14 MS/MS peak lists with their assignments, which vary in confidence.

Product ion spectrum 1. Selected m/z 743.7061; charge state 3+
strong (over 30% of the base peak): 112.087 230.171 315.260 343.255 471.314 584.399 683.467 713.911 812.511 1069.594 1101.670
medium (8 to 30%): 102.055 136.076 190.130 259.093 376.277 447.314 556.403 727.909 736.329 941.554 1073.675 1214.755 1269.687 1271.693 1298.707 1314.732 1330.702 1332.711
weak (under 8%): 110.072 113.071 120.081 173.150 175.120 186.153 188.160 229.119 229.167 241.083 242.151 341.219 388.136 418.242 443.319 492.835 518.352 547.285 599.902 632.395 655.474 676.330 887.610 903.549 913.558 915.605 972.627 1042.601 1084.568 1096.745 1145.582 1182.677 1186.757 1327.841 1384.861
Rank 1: none found

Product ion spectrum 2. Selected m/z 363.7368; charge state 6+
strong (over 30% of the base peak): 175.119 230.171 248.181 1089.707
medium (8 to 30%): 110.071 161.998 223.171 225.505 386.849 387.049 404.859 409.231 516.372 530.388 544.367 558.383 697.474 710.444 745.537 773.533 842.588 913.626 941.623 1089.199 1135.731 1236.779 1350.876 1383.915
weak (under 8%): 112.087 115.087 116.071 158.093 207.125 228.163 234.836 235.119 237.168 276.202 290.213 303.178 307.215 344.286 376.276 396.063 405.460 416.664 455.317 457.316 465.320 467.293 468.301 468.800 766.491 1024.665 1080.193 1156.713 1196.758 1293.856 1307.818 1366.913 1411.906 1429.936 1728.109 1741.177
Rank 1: unknown

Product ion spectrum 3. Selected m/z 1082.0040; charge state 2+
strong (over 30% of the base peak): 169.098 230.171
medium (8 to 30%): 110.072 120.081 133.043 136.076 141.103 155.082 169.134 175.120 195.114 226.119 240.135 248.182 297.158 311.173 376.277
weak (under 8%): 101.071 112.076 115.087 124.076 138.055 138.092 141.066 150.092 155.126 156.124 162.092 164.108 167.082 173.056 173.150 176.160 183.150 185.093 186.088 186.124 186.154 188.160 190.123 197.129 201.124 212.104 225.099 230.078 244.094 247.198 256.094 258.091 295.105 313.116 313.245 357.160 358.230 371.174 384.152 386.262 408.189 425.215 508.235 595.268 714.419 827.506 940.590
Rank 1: unknown

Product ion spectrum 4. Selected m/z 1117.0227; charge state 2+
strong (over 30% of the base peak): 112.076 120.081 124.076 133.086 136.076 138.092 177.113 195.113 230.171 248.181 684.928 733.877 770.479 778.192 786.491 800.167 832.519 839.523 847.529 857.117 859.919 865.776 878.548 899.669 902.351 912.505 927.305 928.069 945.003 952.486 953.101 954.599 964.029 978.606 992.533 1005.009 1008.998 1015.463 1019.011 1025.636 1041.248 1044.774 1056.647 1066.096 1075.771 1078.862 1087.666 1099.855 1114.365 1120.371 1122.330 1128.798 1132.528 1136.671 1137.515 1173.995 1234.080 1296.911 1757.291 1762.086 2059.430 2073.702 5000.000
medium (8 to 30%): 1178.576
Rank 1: not identified

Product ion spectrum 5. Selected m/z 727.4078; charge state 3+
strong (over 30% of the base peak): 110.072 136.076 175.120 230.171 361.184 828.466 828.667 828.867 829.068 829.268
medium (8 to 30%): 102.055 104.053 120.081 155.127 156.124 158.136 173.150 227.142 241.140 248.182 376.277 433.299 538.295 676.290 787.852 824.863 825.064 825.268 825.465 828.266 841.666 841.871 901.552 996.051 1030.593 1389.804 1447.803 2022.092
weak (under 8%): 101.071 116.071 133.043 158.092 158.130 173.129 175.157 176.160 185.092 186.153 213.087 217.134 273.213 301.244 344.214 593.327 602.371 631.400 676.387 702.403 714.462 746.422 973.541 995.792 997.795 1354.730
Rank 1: unassigned

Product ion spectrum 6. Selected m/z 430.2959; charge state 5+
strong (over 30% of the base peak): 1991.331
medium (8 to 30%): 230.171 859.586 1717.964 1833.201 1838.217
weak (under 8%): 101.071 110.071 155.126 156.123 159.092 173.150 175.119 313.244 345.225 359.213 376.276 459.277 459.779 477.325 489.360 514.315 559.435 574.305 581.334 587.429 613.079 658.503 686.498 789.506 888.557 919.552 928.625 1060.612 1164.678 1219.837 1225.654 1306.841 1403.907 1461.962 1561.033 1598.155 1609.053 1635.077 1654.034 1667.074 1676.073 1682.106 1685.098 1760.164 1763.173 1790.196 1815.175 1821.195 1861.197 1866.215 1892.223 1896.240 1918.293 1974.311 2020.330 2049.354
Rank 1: no peptide assigned

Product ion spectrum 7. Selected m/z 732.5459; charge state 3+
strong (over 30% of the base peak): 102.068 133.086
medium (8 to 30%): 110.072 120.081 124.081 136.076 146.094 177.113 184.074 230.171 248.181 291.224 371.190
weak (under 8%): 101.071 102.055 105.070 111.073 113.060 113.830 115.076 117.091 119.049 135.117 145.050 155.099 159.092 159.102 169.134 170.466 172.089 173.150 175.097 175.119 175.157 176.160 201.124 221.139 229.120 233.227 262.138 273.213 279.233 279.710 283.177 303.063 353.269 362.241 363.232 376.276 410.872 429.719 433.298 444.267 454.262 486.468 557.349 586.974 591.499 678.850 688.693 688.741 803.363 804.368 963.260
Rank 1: no peptide assigned

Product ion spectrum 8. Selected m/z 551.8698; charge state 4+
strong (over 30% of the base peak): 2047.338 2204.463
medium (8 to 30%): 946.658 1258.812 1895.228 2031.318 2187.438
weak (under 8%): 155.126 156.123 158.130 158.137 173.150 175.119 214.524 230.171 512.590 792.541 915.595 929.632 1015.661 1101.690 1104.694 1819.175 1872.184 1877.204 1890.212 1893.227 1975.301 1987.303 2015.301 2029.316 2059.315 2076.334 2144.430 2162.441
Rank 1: unknown

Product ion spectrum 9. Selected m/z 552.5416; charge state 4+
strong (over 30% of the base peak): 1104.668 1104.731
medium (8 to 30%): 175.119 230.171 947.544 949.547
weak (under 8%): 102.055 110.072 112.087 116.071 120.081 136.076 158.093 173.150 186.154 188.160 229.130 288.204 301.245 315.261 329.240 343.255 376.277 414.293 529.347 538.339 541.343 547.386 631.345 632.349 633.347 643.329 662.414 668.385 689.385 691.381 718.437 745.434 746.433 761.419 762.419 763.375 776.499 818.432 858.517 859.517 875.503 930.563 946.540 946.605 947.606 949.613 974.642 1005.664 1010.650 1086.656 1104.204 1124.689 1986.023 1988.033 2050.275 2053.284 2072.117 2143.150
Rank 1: (+229.16)-YK(+229.16)FLNNFDRDM(+15.99)NR (40%)
Peak assignments:
- imm(R-NH3), 112.09
- imm(F), 120.08
- imm(Y), 136.08
- y1-NH3, 158.09
- y1, 175.12
- intact tag, 230.17
- y5-CH4SO, 643.33
- b4, 1010.65
- b5, 1124.69

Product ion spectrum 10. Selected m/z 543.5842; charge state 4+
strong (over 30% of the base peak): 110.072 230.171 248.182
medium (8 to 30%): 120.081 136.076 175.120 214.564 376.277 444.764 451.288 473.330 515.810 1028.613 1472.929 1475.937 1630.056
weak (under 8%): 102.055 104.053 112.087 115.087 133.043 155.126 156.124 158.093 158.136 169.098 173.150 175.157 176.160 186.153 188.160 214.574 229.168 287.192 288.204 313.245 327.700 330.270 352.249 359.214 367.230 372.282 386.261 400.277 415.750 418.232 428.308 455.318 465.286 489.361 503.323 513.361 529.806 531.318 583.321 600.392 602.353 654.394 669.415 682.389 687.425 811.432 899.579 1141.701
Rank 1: (+229.16)-GILSSHPK(+229.16)YGSIPK(+229.16) (95%)
Chemical formula: C92[13C]12H170N21[15N]3O25
Mass error: -0.3 ppm
Source protein: OCIA domain-containing protein 1 (OCIAD1, Q9NX40)
Position in protein: 65-78
Protein's organism: Homo sapiens
Order not fixed by the main ion series: H6-I12
Peak assignments:
- imm(H), 110.07
- imm(Y), 136.08
- intact tag, 230.17
- b1, 287.19
- a2, 372.28
- y1, 376.28
- b2, 400.28
- y2-H2O, 455.32
- y2, 473.33
- b3, 513.36
- b4, 600.39
- b5-H2O, 669.42
- b5, 687.43

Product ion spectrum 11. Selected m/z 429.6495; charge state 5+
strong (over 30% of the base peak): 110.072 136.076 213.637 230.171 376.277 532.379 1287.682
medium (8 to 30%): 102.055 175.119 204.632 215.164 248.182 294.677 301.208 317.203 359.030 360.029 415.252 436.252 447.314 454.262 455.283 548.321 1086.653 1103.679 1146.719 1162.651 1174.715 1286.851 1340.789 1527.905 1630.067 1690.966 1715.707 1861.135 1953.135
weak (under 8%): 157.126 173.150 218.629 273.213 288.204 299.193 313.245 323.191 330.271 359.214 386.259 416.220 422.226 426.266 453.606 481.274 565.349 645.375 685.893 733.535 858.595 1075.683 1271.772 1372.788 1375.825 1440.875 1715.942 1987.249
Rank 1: (+229.16)-SHLTRHQRVHTGEK(+229.16) (75%)
Peak assignments:
- imm(E), 102.06
- imm(H), 110.07
- b2-H2O(2+), 218.63
- intact tag, 230.17
- b1, 317.20
- y4-H2O(2+), 323.19
- y1, 376.28
- a2, 426.27
- b2-H2O, 436.25
- b2, 454.26
- y4-H2O, 645.38
- y12, 1690.97

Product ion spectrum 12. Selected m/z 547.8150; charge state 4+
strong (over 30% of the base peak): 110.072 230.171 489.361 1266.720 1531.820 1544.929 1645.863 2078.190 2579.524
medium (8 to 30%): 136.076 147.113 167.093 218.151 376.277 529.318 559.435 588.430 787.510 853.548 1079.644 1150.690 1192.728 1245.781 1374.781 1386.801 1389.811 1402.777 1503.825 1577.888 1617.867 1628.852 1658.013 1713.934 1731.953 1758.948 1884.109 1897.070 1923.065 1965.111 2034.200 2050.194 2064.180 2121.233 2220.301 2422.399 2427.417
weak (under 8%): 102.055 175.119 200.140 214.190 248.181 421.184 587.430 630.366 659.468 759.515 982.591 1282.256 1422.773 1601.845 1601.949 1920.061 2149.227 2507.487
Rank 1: no reliable match

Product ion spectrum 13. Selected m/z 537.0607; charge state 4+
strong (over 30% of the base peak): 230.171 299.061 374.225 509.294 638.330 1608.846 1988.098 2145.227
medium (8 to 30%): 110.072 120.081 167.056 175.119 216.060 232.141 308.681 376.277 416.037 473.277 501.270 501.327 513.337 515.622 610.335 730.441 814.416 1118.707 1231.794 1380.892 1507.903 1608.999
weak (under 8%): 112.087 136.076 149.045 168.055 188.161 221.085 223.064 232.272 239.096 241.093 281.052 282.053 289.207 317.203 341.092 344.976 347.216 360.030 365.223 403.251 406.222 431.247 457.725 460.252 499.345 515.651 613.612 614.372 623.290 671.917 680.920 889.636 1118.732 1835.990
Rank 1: no confident match

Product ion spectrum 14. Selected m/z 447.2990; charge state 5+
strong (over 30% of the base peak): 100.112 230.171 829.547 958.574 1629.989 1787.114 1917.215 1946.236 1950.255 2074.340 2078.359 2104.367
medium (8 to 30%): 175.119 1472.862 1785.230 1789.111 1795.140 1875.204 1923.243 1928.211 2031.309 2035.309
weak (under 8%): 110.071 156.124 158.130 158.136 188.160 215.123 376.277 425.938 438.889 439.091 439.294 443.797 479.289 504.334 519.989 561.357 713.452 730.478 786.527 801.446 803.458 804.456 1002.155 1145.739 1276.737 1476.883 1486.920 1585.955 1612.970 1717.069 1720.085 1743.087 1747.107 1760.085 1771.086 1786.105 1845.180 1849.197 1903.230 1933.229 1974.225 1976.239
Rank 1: not identified

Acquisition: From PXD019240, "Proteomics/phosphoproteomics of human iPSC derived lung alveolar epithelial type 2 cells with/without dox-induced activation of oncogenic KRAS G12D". The sample derives from Homo sapiens. Digestion of the proteins employed trypsin. Instrument = Q Exactive HF-X. These are deconvoluted peaks, so an ion of higher charge, the precursor included, can appear at its 1+ m/z.